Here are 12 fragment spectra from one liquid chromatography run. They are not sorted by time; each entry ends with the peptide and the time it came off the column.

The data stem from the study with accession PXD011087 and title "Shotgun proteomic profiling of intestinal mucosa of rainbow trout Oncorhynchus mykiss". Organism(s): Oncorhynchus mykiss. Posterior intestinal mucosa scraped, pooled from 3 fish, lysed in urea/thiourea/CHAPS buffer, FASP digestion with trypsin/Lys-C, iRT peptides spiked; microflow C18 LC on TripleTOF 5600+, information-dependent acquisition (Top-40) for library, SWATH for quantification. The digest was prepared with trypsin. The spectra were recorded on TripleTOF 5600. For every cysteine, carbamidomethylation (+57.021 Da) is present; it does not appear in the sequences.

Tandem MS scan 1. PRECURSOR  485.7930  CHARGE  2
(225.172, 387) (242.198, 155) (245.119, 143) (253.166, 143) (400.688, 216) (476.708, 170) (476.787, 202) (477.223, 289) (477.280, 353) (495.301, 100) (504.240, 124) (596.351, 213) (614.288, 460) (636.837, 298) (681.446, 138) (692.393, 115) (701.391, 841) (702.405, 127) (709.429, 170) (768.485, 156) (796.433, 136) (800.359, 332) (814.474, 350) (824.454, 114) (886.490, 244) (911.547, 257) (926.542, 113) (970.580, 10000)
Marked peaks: y6 = 701.391, y7 +I = 814.474, b4 = 495.301, b5 +T = 596.351, b6 +L = 709.429, b2-NH3 = 253.166, a2 = 242.198, parent-H2O^2+ = 476.787, parent-NH3^2+ = 477.280, parent = 970.580
Ranking:
#1 RIPQTLSR (prob. 0.99)
tR = 24.1 min

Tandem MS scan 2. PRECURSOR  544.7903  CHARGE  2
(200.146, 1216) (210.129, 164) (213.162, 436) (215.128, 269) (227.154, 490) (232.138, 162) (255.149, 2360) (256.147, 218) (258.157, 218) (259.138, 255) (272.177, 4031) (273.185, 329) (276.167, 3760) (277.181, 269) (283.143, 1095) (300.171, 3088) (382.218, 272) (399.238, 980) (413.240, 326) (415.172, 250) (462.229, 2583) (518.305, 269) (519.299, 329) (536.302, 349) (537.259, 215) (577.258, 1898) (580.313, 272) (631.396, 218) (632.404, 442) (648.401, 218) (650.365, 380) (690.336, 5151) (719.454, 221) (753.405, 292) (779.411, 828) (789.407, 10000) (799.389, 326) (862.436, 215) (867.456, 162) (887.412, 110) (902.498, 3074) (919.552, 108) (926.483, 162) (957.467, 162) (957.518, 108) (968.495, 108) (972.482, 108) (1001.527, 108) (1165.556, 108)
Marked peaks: y2 +TR = 276.167, y4 +AD = 462.229, y5 +D = 577.258, y6 +L = 690.336, y7 +V = 789.407, y8 +L = 902.498, b2 +WL = 300.171, b3 +V = 399.238, y2-H2O = 258.157, y2-NH3 = 259.138, a2 = 272.177
Ranking:
#1 WLVLDADTR (prob. 0.99)
tR = 58.3 min

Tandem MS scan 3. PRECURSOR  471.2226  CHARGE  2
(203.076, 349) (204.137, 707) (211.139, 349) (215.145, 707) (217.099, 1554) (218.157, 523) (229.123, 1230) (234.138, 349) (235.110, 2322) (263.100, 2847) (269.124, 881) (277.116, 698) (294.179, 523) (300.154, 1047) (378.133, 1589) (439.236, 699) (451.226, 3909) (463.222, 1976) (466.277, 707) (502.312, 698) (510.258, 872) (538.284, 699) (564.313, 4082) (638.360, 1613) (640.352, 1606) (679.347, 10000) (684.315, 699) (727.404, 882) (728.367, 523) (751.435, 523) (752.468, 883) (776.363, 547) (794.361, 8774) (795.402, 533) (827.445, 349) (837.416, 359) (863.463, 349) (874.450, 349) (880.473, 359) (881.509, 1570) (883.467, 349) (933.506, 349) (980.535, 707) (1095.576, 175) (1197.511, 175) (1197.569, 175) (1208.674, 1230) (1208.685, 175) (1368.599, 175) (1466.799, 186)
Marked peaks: y3 +FER = 451.226, y4 +I = 564.313, y5 +D = 679.347, y6 +D = 794.361, b2 +FD = 263.100, b3 +D = 378.133, y6-H2O = 776.363, a2 = 235.110, internal FE = 277.116
Ranking:
#1 FDDIFER (prob. 0.98)
tR = 52.4 min

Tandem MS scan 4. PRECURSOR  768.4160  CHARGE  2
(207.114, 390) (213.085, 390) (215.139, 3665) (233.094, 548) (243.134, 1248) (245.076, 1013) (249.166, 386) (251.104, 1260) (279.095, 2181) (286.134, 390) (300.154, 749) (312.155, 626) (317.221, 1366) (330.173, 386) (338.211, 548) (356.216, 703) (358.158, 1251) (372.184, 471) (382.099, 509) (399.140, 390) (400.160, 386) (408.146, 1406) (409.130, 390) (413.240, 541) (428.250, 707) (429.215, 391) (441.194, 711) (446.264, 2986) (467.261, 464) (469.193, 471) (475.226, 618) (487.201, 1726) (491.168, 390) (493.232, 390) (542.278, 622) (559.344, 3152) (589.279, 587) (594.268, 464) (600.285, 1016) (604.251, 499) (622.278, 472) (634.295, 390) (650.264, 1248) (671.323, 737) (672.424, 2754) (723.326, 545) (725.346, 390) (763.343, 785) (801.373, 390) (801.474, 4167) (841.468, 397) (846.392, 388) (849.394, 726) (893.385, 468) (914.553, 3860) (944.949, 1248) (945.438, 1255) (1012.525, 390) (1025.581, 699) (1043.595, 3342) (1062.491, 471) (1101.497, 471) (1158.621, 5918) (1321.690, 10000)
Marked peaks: y3 +GLK = 317.221, y4 +E = 446.264, y5 +I = 559.344, y6 +I = 672.424, y7 +E = 801.474, y8 +L = 914.553, y9 +E = 1043.595, y10 +D = 1158.621, y11 +Y = 1321.690, b2 +TL = 215.139, b4 +YD = 493.232, b5 +E = 622.278, y4-H2O = 428.250, y9-H2O = 1025.581, b4-H2O = 475.226, b5-H2O = 604.251, b7-H2O = 846.392, internal EL = 243.134, internal DE = 245.076, internal YD-CO = 251.104, internal YD = 279.095, internal IEG = 300.154, internal LEI = 356.216, internal DEL = 358.158, internal IIEG = 413.240, internal DELE = 487.201
Ranking:
#1 TLYDELEIIEGLK (prob. 0.99)
tR = 74.5 min

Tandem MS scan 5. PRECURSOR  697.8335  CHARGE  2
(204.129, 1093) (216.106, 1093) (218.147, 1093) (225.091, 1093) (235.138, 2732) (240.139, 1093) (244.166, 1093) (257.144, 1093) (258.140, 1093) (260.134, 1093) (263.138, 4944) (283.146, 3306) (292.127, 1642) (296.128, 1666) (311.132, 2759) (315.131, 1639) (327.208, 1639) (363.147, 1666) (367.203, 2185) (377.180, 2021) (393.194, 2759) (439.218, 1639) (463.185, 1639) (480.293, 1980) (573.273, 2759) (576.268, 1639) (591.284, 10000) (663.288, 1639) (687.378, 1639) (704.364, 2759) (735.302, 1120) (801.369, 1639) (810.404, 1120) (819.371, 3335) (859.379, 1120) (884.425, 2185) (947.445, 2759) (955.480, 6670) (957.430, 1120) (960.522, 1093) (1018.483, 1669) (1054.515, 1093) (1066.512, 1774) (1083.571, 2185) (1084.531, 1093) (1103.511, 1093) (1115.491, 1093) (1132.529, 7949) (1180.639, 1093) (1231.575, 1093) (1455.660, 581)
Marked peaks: y5 = 591.284, y6 +L = 704.364, y8 +QD = 947.445, y9 +A = 1018.483, y10 +N = 1132.529, y11 +V = 1231.575, b2 +YV = 263.138, b3 +N = 377.180, b5 +AQ = 576.268, y5-H2O = 573.273, y7-H2O = 801.369, y10-NH3 = 1115.491, b8-NH3 = 884.425, internal AQD = 315.131
Ranking:
#1 YVNAQDLPTDMK (prob. 0.99)
tR = 43.8 min

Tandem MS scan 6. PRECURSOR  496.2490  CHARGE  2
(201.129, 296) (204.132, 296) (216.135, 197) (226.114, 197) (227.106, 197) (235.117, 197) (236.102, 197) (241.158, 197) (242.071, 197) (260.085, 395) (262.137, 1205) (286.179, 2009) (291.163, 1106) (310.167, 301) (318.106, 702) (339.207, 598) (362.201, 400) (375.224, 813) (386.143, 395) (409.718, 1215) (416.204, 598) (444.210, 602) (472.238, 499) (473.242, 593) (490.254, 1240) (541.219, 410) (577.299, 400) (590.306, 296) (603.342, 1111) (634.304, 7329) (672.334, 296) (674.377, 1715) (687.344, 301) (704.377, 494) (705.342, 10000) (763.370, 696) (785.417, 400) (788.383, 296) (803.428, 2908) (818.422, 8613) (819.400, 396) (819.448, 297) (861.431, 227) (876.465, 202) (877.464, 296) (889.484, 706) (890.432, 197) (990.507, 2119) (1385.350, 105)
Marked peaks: y2 +GK = 204.132, y3 +S = 291.163, y4 +A = 362.201, y5 +Q = 490.254, y6 +L = 603.342, y7 +A = 674.377, y8 +E = 803.428, b3 +GME = 318.106, y5-H2O = 472.238, y8-H2O = 785.417
Ranking:
#1 GMEALQASGK (prob. 0.99)
tR = 26.4 min

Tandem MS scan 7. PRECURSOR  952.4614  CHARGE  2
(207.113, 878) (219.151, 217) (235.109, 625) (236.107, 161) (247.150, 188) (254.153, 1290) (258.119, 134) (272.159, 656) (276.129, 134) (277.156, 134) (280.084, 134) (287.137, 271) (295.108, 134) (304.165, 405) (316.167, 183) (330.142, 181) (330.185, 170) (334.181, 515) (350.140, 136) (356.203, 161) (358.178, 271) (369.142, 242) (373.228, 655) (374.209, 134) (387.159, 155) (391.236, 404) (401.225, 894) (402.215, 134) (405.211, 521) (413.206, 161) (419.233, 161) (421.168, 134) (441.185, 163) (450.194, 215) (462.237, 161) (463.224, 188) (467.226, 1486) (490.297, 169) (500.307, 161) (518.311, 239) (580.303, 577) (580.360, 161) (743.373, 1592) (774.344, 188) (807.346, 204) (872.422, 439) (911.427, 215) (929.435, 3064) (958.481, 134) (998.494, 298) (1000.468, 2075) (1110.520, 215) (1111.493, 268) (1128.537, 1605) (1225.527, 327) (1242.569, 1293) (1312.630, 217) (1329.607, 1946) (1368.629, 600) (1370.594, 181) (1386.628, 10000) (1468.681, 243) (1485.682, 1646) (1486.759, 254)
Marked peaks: y2 +ER = 304.165, y3 +Y = 467.226, y4 +I = 580.303, y5 +Y = 743.373, y6 +E = 872.422, y7 +G = 929.435, y8 +A = 1000.468, y9 +Q = 1128.537, y10 +N = 1242.569, y11 +S = 1329.607, y12 +G = 1386.628, y13 +V = 1485.682, b3 +AIS = 272.159, b4 +F = 419.233, y2-NH3 = 287.137, y3-NH3 = 450.194, y7-H2O = 911.427, y9-H2O = 1110.520, y9-NH3 = 1111.493, y10-NH3 = 1225.527, y12-H2O = 1368.629, y13-NH3 = 1468.681, b3-H2O = 254.153, b4-H2O = 401.225, b10-NH3 = 958.481, a4 = 391.236, internal SF-CO = 207.113, internal SF = 235.109, internal YI = 277.156, internal SNQ = 330.142, internal GSNQ = 387.159
Ranking:
#1 AISFVGSNQAGEYIYER (prob. 0.99)
tR = 60.1 min

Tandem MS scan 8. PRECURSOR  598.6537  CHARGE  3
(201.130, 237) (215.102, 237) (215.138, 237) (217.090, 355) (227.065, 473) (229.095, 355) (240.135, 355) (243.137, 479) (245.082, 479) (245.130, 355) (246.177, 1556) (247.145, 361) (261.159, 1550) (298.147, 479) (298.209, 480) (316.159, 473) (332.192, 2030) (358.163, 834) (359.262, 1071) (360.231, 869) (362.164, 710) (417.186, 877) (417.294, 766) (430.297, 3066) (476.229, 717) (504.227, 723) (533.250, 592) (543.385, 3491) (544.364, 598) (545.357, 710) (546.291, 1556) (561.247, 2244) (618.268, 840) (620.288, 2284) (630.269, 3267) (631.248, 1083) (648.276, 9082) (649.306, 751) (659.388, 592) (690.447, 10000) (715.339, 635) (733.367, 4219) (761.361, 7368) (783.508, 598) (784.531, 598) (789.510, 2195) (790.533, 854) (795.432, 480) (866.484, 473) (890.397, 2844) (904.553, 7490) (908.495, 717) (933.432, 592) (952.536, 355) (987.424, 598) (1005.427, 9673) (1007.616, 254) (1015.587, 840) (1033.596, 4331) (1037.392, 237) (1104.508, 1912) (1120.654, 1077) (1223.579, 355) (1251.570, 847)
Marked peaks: y2 +VK = 246.177, y3 +I = 359.262, y4 +A = 430.297, y5 +L = 543.385, y6 +F = 690.447, y7 +V = 789.510, y8 +D = 904.553, y9 +E = 1033.596, b3 +REM = 417.186, b4 +S = 504.227, b5 +G = 561.247, b6 +S = 648.276, b7 +L = 761.361, b8 +E = 890.397, b9 +D = 1005.427, b10 +V = 1104.508, b11 +F = 1251.570, y9-H2O = 1015.587, b6-H2O = 630.269, b6-NH3 = 631.248, b9-H2O = 987.424, a4 = 476.229, a5 = 533.250, a7 = 733.367, internal DV = 215.102, internal VF = 247.145, internal FL = 261.159, internal LAI = 298.209
Ranking:
#1 REMSGSLEDVFLAIVK (prob. 0.99)
tR = 74.8 min

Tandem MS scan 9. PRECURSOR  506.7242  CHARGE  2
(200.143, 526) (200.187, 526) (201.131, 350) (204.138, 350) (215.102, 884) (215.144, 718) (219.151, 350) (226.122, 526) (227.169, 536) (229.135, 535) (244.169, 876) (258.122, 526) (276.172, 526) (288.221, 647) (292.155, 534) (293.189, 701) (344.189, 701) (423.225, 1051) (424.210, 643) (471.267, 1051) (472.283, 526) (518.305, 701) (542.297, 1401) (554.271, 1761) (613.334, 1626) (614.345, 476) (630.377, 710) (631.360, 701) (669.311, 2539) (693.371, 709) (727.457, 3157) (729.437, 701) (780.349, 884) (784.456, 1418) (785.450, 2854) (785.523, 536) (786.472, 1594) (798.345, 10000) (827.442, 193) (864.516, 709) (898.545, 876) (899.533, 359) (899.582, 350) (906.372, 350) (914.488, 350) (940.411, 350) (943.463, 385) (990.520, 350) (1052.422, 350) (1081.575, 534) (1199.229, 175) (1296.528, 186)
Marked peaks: y2 +TR = 276.172, y4 +MF = 554.271, y5 +D = 669.311, y6 +E = 798.345, b2 +DV = 215.102, y6-H2O = 780.349
Ranking:
#1 DVEDMFTR (prob. 0.95)
tR = 50.1 min

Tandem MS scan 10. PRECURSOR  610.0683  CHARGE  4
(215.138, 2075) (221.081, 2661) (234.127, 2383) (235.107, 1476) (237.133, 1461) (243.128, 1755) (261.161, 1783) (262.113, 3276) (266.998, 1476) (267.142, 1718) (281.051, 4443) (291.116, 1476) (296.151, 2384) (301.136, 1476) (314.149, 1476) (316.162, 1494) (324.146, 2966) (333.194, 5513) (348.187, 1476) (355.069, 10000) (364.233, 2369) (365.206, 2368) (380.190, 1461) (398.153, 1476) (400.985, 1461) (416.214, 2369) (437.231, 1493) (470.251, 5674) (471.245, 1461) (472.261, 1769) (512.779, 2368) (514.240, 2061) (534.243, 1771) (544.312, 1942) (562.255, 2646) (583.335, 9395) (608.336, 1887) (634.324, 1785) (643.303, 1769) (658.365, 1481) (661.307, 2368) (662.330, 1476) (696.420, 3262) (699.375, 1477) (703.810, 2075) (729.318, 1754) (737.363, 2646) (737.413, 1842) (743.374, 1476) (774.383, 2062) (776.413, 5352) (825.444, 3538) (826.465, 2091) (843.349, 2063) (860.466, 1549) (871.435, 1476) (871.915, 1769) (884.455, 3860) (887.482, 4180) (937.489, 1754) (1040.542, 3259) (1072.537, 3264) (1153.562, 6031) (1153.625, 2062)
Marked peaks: y2 +WK = 333.194, y3 +H = 470.251, y4 +I = 583.335, y5 +I = 696.420, y8 +SQE = 1040.542, y9 +I = 1153.625, b5 = 661.307, b6 +L = 774.383, b7 +L = 887.482, b8^2+ +H = 512.779, b9 +E = 1153.562, b14^2+ = 871.435, y2-NH3 = 316.162, y10-NH3^2+ = 634.324, b5-H2O = 643.303, a2 = 234.127, internal LLH = 364.233, internal LHE = 380.190, internal IHW = 437.231, internal NYHV = 514.240
Ranking:
#1 FNYHVLLHEMISQEIIHWK (prob. 0.99)
tR = 73.4 min

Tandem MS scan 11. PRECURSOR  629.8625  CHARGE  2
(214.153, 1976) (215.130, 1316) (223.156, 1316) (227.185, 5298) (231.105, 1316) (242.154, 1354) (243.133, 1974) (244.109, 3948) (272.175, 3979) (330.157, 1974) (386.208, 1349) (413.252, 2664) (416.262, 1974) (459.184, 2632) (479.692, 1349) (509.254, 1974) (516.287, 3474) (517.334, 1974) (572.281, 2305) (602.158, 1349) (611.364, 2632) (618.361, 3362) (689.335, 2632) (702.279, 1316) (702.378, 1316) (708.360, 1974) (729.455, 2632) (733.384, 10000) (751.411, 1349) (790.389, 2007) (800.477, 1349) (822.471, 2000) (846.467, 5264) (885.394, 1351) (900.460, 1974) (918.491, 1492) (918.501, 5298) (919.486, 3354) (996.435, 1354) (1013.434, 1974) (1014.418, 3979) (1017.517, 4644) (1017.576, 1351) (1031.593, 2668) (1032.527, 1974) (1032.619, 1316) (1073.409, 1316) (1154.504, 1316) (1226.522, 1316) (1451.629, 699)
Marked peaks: y4 = 416.262, y6 +TT = 618.361, y7 +D = 733.384, y8 +I = 846.467, y9 +W = 1032.527, b3 +LLW = 413.252
Ranking:
#1 LLWIDTTIAGR (prob. 0.99)
tR = 70.7 min

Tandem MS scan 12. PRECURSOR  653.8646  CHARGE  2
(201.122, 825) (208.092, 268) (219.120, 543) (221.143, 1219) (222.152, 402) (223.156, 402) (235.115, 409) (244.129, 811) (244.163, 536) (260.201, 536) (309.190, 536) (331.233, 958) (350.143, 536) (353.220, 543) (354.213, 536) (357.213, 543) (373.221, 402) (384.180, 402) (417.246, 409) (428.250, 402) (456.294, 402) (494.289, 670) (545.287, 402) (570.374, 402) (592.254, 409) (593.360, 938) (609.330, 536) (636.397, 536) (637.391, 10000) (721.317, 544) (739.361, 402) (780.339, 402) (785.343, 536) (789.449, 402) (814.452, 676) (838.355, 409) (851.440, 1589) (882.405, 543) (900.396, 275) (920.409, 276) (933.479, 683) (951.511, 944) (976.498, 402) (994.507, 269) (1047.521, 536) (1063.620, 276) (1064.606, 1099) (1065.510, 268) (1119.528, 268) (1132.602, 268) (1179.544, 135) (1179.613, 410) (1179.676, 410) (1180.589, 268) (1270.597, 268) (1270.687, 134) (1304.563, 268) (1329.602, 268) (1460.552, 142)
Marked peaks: y2 +LK = 260.201, y3 +A = 331.233, y4 +Y = 494.289, y5 +D = 609.330, y7 +LE = 851.440, y9 +LV = 1063.620, b2 +KD = 244.129, b3 +L = 357.213, b8 = 976.498, b9 +A = 1047.521, y8-NH3 = 933.479
Ranking:
#1 KDLVLEDYALK (prob. 0.99)
tR = 52.2 min